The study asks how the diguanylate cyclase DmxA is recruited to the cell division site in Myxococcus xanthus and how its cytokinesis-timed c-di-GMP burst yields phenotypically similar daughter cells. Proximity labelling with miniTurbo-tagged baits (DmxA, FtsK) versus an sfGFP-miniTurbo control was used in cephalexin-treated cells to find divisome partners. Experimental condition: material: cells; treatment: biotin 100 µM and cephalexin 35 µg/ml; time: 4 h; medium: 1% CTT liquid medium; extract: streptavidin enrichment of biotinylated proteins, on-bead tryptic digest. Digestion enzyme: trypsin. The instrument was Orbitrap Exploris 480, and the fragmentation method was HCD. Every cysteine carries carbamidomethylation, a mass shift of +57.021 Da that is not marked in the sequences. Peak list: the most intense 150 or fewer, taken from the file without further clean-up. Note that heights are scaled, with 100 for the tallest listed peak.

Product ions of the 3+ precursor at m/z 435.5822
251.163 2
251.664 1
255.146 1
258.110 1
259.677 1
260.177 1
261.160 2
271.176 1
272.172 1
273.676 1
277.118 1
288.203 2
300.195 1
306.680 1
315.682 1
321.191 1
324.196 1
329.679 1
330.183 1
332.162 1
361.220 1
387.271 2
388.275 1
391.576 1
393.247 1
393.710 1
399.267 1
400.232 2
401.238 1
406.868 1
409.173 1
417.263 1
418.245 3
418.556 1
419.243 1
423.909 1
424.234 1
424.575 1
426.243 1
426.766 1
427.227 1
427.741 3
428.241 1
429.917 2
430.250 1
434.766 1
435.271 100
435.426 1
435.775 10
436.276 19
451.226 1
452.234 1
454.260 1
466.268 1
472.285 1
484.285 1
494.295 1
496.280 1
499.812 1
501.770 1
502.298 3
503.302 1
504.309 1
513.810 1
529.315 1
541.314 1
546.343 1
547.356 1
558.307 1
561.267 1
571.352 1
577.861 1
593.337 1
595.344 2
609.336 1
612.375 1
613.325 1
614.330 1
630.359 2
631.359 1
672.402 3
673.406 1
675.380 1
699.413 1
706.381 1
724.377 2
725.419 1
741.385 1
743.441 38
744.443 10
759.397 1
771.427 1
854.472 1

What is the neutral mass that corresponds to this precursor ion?
It is 1303.725 Da, since (m/z − 1.00728) × 3 gives that value.

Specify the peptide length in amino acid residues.
Residues: 11.

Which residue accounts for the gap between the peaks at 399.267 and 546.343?
A gap of 147.076 fits phenylalanine (F), residue mass 147.068.

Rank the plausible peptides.
KKAAFEQDVLR
Assignment confidence: secure, 99%

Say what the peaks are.
502.298 (y4), 630.359 (y5), 387.271 (y3), 288.203 (y2), 271.176 (y2-NH3), 613.325 (y5-NH3), 759.397 (y6), 631.359 (y5 iso1), 503.302 (y4 iso1), 614.330 (y5-NH3 iso1), 529.315 (b5-NH3), 329.679 (b6-NH3++), 546.343 (b5), 675.380 (b6), 315.682 (y5++), 393.710 (b7-NH3++), 399.267 (b4), 484.285 (y4-H2O), 388.275 (y3 iso1), 330.183 (b6-NH3++ iso1), 741.385 (y6-H2O), 273.676 (b5++), 451.226 (b8-NH3++), 504.309 (y4 iso2)

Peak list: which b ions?
b4, b5 and b6.